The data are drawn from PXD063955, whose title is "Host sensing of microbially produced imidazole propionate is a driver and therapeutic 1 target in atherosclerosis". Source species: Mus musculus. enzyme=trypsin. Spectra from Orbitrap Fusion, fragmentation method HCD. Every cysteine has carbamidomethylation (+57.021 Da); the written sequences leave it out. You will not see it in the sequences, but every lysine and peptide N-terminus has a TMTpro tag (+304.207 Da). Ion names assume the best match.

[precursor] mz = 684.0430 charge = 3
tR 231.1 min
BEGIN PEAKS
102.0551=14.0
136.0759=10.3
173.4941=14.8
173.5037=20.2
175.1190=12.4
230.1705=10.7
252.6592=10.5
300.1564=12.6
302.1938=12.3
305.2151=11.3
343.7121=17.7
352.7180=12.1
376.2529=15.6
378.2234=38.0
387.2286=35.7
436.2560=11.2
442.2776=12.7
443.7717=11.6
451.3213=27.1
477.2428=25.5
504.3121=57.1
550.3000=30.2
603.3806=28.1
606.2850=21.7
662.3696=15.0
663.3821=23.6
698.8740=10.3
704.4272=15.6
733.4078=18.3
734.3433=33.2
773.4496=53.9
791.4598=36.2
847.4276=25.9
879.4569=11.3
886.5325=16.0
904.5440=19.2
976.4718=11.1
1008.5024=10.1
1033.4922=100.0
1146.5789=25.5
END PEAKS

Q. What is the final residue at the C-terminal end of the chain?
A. Residue: arginine (R).

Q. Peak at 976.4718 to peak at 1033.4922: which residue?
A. The peaks are 57.0204 apart, matching glycine (G) with residue mass 57.0215.

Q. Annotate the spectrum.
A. 102.0551: imm. E, 175.1190: y1, 300.1564: internal LGE, 305.2151: cleaved tag, 376.2529: b1, 477.2428: y4, 504.3121: b2, 603.3806: b3, 606.2850: y5, 704.4272: b4, 734.3433: y6, 773.4496: b5-18, 791.4598: b5, 847.4276: y7, 886.5325: b6-18, 904.5440: b6, 976.4718: y8, 1033.4922: y9, 1146.5789: y10

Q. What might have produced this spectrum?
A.
#1 AQVTSLLGELQESQSR (secure)

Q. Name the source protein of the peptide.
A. NF-kappa-B essential modulator (Ikbkg, O88522), residues 144 to 159.

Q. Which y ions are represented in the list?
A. y1, y4, y5, y6, y7, y8, y9 and y10.